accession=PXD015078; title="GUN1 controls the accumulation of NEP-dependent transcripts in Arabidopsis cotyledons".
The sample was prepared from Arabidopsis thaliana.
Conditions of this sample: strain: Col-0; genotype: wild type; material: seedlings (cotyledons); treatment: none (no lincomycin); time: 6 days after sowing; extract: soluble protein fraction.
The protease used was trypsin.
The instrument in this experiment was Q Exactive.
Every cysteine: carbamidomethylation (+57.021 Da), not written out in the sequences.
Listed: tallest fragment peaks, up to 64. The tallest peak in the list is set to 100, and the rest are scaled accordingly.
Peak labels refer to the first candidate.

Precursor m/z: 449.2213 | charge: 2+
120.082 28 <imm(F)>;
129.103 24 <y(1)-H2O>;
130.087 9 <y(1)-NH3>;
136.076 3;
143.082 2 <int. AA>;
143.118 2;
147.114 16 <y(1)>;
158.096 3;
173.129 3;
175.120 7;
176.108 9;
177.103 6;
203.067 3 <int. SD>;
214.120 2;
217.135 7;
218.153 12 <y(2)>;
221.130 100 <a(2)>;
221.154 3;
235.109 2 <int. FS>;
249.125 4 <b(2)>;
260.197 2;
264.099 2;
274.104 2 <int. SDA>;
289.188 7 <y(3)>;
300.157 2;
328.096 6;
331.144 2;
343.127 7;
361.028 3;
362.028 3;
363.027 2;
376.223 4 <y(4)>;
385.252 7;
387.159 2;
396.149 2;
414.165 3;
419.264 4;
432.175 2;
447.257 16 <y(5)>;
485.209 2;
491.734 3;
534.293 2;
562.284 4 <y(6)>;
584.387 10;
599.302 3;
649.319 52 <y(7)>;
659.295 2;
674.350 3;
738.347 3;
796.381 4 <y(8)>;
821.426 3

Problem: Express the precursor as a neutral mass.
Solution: Evaluating 2 × (m/z − 1.00728) gives 896.428 Da.

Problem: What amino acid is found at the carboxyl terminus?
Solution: K = lysine.

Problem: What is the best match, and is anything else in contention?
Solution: TFSDASAAK - confident, 99%